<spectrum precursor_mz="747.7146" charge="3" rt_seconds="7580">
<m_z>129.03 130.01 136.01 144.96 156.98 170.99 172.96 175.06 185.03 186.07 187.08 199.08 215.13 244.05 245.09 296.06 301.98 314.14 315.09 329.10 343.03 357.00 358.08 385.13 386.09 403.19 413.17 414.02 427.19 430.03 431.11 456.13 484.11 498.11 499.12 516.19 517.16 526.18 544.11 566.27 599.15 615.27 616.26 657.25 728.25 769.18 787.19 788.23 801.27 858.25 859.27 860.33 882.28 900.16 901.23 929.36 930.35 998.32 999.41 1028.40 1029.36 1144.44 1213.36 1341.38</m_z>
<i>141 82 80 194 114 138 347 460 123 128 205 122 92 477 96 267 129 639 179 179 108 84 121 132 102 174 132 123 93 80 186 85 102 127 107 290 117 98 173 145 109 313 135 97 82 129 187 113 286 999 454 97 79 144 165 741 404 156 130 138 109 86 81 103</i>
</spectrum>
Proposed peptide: TAAIN(+0.98)ADELPTDVAGGEVLLDR (0.80)
Measured neutral mass: 2240.122 Da
What each peak is:
| m/z | ion |
|---|---|
| 175.06 | y1+ |
| 403.19 | y3+ |
| 516.19 | y4+ |
| 615.27 | y5+ |
| 801.27 | y7+ |
| 858.25 | y8+ |
| 430.03 | y8++ |
| 929.36 | y9+ |
| 1028.40 | y10+ |
| 728.25 | y14++ |
| 172.96 | b2+ |
| 244.05 | b3+ |
| 357.00 | b4+ |
| 787.19 | b8+ |
| 1213.36 | b12+ |
| 156.98 | y1-H2O+ |
| 385.13 | y3-H2O+ |
| 526.18 | b6-NH3+ |
| 769.18 | b8-H2O+ |
| 882.28 | b9-H2O+ |
| 144.96 | a2+ |
| 329.10 | a4+ |
| 517.16 | y4+ isotope |
| 616.26 | y5+ isotope |
| 788.23 | b8+ isotope |
| 859.27 | y8+ isotope |
| 930.35 | y9+ isotope |
| 1029.36 | y10+ isotope |

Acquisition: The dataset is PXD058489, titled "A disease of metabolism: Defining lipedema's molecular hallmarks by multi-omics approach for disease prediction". The origin of the sample is Homo sapiens. Sample conditions: run type: fraction series; material: subcutaneous adipose tissue; fraction: gel slice 1. The protein sample was treated with trypsin for digestion. Measurements were performed with Orbitrap Fusion Lumos as the instrument. Fragment tolerance: 0.5 m/z.